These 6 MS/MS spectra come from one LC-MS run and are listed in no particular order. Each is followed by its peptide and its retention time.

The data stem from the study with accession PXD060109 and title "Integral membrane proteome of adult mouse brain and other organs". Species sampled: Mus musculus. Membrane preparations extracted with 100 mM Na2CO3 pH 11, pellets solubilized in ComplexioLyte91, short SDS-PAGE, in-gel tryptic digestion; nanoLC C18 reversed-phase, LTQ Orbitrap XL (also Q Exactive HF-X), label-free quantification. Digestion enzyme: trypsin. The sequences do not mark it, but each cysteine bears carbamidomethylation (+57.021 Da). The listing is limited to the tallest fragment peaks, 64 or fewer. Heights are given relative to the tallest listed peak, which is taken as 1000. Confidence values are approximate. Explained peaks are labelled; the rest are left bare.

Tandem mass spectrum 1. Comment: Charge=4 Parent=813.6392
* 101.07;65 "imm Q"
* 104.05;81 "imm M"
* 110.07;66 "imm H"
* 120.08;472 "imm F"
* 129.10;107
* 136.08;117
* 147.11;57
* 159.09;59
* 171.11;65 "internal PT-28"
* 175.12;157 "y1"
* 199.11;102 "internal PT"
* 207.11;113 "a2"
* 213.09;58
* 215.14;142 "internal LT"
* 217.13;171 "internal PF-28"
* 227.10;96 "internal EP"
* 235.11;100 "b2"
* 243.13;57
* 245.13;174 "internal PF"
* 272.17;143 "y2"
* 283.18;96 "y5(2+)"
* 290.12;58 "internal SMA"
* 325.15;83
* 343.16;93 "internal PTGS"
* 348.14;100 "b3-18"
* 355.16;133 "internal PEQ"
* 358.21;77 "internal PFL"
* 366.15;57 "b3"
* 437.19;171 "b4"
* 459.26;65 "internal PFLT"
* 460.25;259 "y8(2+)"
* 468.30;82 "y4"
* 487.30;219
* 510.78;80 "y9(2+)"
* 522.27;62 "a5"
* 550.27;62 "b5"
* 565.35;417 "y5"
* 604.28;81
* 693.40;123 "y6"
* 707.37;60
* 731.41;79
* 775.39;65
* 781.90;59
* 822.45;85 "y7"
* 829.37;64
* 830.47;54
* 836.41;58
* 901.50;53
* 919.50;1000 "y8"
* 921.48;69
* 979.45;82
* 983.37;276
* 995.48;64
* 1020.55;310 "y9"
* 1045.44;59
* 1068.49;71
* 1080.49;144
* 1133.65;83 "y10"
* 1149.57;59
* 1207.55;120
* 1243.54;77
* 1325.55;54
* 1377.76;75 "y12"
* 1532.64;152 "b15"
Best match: FSMAIPSHEDSGSGEPTGSPFLTPEQPPVPR, probability 0.99
RT (min): 112.0

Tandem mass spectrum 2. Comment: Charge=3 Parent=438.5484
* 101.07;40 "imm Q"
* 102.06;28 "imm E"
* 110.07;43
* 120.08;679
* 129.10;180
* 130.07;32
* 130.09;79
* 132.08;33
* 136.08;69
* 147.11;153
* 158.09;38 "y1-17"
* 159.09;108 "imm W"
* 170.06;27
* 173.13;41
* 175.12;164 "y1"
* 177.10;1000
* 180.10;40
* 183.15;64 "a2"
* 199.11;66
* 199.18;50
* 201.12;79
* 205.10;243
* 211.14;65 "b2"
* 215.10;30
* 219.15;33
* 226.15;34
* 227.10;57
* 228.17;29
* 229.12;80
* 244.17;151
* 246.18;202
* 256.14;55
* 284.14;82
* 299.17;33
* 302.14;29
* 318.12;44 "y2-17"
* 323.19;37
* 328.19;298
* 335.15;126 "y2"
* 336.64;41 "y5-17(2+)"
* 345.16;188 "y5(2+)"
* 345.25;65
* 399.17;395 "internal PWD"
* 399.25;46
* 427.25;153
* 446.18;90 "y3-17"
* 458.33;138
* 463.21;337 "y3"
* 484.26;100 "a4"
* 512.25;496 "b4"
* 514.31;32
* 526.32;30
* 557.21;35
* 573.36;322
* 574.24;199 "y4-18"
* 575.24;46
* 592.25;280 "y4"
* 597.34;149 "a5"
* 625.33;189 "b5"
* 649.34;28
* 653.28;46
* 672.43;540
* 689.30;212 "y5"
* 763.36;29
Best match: LPWDIPEQCR, probability 0.99
Likely co-fragmented peptide: GFVDLVVK (2+, m/z 438.76): y1 147.11, b2 205.10, y2 246.18, y3 345.25, y4 458.33, y5 573.36, y6 672.43
RT (min): 96.2

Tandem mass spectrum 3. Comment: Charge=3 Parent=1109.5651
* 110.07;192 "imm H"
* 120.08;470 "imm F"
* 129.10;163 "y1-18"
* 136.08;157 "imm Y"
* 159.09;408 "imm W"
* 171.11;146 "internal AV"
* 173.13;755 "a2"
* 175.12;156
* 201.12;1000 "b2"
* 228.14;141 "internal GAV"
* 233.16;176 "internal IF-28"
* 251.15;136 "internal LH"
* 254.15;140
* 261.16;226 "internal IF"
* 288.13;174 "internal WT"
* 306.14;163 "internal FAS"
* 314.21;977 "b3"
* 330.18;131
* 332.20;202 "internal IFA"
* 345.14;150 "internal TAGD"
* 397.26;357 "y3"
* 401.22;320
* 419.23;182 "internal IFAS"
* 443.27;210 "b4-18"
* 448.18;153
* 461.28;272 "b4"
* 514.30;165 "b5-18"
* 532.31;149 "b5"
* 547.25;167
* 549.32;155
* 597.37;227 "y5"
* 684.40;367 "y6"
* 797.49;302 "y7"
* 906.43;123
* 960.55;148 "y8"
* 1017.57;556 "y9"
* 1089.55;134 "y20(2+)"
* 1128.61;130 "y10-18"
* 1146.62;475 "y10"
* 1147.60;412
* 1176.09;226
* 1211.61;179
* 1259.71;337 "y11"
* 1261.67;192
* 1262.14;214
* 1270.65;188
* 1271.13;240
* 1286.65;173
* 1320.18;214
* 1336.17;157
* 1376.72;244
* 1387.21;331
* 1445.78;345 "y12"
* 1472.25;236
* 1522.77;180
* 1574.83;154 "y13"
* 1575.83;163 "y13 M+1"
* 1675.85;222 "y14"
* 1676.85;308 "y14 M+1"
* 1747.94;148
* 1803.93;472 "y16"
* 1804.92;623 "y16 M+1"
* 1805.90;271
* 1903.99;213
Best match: SIIFASWTAGDFGAVGATEWLEGYLSSLHLK, probability 0.99
RT (min): 147.4

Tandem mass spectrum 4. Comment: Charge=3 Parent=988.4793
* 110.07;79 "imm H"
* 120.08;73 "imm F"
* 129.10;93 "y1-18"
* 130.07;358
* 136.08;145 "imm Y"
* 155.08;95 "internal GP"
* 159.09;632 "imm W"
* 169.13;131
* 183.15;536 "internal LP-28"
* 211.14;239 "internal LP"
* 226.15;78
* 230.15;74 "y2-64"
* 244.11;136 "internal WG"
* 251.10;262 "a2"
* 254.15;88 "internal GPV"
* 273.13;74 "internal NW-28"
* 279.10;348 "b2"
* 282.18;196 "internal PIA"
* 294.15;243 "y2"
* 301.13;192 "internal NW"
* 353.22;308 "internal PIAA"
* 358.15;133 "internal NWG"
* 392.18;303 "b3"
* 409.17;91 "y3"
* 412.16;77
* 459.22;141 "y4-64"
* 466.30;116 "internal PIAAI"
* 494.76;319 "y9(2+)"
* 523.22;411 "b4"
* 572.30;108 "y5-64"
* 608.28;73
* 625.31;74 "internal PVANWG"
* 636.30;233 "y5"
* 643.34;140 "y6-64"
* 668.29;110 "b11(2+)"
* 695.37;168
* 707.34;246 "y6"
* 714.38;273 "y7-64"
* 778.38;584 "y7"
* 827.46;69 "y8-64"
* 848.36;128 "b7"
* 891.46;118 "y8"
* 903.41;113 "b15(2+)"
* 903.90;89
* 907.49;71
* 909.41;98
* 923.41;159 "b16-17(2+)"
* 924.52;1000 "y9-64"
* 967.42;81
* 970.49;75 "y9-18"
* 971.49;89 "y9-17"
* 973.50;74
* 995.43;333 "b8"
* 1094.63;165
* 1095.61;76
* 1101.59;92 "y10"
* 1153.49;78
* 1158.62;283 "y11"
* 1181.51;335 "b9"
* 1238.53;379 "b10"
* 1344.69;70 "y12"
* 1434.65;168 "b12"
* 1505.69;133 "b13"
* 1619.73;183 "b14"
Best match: DYLMSTHFWGPVANWGLPIAAINDM[Oxidation]K, probability 0.99
RT (min): 139.2

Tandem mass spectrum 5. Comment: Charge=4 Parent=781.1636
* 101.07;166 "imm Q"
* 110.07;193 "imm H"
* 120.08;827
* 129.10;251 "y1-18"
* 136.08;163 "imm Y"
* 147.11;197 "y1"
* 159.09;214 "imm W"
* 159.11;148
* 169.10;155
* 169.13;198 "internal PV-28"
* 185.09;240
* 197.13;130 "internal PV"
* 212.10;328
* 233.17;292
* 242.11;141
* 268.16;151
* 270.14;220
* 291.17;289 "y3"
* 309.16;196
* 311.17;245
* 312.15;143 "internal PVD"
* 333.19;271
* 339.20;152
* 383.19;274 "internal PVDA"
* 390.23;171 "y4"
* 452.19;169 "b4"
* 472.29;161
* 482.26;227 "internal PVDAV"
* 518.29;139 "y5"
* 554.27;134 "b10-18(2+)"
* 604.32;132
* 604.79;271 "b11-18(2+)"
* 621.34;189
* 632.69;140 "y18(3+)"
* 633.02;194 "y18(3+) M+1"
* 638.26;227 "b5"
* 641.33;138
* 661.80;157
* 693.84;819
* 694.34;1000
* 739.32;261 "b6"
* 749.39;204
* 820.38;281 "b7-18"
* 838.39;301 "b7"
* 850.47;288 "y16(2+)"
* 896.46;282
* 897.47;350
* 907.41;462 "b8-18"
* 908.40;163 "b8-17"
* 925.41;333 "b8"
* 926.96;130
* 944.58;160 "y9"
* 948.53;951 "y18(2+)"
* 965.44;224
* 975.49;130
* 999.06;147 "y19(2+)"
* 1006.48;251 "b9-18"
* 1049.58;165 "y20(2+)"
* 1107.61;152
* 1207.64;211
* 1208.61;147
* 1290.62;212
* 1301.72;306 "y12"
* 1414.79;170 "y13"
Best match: DAQHWTVSVTTPVDAVIGHYSLLLQVSGK, probability 0.99
RT (min): 138.4

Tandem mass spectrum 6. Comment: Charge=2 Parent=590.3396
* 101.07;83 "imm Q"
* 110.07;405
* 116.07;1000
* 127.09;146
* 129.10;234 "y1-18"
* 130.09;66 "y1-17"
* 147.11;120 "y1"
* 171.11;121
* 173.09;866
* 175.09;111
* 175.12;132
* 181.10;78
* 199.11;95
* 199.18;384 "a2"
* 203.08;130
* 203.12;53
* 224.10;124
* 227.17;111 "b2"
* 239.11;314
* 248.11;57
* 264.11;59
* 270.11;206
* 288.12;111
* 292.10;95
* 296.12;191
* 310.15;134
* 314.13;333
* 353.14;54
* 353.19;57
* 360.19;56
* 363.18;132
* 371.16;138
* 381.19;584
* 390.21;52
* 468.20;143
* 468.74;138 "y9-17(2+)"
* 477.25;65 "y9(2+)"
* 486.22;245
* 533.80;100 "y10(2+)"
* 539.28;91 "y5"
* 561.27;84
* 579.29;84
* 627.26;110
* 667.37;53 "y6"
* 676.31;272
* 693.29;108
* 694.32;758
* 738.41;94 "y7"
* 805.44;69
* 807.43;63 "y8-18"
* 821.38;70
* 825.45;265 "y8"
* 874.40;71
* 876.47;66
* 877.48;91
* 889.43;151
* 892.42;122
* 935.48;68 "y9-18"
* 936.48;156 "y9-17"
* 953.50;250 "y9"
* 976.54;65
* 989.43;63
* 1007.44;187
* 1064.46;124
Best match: IIQSAKTGSFK, probability 0.99
RT (min): 36.4